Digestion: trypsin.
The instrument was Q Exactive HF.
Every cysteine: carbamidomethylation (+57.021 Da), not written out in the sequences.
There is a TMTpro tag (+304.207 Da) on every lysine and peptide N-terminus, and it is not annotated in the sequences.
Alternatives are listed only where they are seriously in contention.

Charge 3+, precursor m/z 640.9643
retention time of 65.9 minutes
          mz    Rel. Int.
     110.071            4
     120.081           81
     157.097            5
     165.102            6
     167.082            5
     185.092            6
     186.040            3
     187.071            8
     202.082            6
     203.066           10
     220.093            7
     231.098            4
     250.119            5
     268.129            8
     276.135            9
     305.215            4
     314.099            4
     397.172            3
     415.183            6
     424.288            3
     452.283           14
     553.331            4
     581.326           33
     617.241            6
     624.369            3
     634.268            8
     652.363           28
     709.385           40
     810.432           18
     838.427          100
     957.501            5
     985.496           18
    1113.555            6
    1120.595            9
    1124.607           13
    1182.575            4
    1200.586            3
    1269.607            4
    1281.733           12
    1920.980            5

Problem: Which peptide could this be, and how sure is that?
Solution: FEAGEFQSSPSTENS
Confidence: near certain, 99%

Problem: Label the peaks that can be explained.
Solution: b(5) 838.427 | Imm-F 120.081 | b(4) 709.385 | b(2) 581.326 | b(3) 652.363 | b(6) 985.496 | a(5) 810.432 | b(1) 452.283 | y(2)-NH3 203.066 | internal-FQ 276.135 | internal-GE 187.071 | y(6) 634.268 | y(2) 220.093 | internal-SP 185.092 | y(6)-NH3 617.241 | internal-PSTE 415.183 | b(7) 1113.555 | y(2)-H2O 202.082 | a(6) 957.501 | internal-SP-CO 157.097 | internal-SP-H2O 167.082 | b(8)-H2O 1182.575 | whole tag 305.215 | b(9)-H2O 1269.607 | internal-TE 231.098 | a(2) 553.331 | b(8) 1200.586 | a(1) 424.288 | a(3) 624.369

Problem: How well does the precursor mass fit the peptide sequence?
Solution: From the calculated m/z, 640.9643, an error of +0.1 ppm follows.

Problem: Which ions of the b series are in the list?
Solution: b1, b2, b3, b4, b5, b6, b7 and b8.